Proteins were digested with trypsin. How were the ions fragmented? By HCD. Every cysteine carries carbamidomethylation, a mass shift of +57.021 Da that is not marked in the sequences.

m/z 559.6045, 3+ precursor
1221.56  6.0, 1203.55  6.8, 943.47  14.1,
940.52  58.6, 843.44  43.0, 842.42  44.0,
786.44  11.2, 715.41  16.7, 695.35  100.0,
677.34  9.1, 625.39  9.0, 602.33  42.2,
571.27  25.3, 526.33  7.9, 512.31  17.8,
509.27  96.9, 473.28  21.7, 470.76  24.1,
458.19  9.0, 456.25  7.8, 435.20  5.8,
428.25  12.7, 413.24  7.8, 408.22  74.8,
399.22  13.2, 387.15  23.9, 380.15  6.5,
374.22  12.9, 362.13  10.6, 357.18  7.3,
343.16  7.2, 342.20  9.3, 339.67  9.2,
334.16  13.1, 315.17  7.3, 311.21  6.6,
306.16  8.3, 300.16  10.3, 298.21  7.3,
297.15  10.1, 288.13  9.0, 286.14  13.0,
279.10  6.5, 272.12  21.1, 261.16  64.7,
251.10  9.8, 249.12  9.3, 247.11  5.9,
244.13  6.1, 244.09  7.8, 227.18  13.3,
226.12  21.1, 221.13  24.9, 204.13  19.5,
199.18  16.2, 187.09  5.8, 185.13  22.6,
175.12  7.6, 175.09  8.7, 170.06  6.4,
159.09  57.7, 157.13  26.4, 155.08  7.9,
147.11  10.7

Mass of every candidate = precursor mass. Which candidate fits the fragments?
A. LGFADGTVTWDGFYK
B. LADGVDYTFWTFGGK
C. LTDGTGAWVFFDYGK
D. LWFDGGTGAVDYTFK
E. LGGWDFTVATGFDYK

The answer is B. b and y ion matches: 1 for A, 14 for B, 2 for C, 1 for D and 1 for E.

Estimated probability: 99%
Interpreted peaks: y6 = 695.35 | y5 = 509.27 | y4 = 408.22 | y3 = 261.16 | imm. W = 159.09 | y7 = 842.42 | a2 = 157.13 | b6 = 571.27 | TF-CO internal = 221.13 | DGVD internal = 387.15 | b2 = 185.13 | DGV internal = 272.12 | y2 = 204.13 | y8 = 943.47 | FW internal = 334.16 | a5 = 428.25 | y1 = 147.11 | DYT-H2O internal = 362.13 | b3 = 300.16 | DY-CO internal = 251.10 | TF internal = 249.12 | y6-NH3^2+ = 339.67 | y6-H2O = 677.34 | WT internal = 288.13 | FW-CO internal = 306.16 | ADG internal = 244.09 | b5 = 456.25 | b4 = 357.18 | ADGV internal = 343.16 | y10-H2O = 1203.55 | DYT internal = 380.15 | DY internal = 279.10 | y3-NH3 = 244.13 | y10 = 1221.56 | TFW internal = 435.20